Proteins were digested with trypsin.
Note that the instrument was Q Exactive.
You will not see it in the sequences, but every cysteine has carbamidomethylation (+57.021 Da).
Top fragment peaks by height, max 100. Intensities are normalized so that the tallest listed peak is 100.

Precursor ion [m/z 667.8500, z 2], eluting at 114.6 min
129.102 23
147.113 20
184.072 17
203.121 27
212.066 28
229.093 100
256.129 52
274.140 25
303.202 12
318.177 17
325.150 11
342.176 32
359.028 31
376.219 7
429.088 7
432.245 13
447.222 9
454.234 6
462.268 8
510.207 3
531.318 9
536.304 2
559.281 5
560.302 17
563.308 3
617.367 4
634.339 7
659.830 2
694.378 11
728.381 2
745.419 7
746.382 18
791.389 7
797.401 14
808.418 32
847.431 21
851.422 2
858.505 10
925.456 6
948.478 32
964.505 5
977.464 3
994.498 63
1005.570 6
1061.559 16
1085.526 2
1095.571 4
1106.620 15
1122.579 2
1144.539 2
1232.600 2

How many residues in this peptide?
Residues: 12.

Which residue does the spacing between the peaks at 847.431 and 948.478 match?
The difference is 101.047, which corresponds to threonine (T), residue mass 101.048.

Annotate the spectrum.
y1-H2O+ (129.102), y1+ (147.113), b3-H2O+ (256.129), b3+ (274.140), y3+ (318.177), y4+ (447.222), y5+ (560.302), y6+ (746.382), y7+ (847.431), y8+ (948.478), y9+ (1061.559)

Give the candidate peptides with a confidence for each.
- SSVLTTWLENGK: 99%

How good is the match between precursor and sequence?
Theoretical m/z 667.8512; mass error -1.7 ppm.

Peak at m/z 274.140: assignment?
At m/z 274.140: b3+, corresponding to the first 3 residues (SSV), charge 1+.

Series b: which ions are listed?
b3.

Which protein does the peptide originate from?
Fatty acid-binding protein homolog 7 (lbp-7, O02323), residues 107 to 118.